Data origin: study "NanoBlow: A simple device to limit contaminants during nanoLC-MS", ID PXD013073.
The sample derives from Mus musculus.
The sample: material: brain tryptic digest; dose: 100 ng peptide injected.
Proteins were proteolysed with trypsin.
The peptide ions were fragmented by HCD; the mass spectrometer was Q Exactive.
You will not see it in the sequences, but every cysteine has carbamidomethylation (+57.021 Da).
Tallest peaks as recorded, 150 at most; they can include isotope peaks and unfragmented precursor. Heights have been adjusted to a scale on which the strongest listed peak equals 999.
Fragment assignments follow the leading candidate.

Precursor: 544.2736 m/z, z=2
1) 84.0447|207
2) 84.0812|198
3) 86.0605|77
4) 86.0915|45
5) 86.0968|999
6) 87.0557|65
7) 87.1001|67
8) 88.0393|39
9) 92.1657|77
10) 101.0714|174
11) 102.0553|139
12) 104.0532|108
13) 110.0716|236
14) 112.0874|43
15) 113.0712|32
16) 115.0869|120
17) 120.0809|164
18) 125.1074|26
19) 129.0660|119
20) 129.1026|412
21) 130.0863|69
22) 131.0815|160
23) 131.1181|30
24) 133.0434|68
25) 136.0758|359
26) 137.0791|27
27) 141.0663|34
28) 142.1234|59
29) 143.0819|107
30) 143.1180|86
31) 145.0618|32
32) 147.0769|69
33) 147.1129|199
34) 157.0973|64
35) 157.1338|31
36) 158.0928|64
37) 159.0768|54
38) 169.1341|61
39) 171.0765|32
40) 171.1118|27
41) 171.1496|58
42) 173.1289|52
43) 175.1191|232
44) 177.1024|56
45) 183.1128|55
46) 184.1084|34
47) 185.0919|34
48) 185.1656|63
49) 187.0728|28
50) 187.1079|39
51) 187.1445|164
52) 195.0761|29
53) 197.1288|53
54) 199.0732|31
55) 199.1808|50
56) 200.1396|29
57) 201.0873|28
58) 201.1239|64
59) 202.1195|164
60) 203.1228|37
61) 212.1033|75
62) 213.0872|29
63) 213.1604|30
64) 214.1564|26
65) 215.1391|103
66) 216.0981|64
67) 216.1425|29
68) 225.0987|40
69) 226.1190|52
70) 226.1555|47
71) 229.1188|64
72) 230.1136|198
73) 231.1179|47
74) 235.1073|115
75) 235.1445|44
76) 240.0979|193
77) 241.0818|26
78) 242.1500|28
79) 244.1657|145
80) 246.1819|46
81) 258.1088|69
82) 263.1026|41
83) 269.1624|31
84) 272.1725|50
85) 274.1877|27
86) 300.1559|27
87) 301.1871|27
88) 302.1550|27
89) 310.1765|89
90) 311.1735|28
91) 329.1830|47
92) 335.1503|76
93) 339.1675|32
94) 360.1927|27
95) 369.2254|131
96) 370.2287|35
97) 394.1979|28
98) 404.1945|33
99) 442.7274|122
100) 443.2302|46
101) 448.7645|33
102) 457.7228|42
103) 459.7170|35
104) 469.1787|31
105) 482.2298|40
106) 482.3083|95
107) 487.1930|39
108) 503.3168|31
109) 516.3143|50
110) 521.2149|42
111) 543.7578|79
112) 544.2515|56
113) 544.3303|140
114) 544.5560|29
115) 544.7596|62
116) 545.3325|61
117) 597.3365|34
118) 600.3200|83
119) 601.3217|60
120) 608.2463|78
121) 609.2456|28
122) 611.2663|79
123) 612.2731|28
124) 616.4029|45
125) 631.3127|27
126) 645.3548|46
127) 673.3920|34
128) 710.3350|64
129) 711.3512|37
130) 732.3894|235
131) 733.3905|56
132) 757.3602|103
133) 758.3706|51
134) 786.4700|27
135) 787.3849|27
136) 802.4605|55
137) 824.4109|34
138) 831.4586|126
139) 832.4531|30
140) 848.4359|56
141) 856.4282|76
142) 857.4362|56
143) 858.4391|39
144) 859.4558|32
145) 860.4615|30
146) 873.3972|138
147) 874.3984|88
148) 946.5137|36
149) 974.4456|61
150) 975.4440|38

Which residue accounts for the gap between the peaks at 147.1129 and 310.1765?
The interval measures 163.0636 and matches tyrosine (Y), residue mass 163.0633.

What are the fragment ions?
147.1129 (y1) | 310.1765 (y2) | 482.2298 (y4) | 611.2663 (y5) | 710.3350 (y6) | 873.3972 (y7) | 974.4456 (y8) | 215.1391 (b2) | 129.1026 (y1-H2O) | 130.0863 (y1-NH3) | 197.1288 (b2-H2O) | 360.1927 (b3-H2O) | 187.1445 (a2) | 84.0447 (E-H2O immonium) | 84.0812 (K-NH3 immonium) | 86.0968 (L/I immonium) | 88.0393 (D immonium) | 102.0553 (E immonium) | 136.0758 (Y immonium) | 87.1001 (L/I immonium+i) | 137.0791 (Y immonium+i) | 216.1425 (b2+i) | 612.2731 (y5+i) | 874.3984 (y7+i) | 975.4440 (y8+i)

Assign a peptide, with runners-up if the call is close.
- LTYVEGDYK (0.99)

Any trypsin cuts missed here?
No site was missed.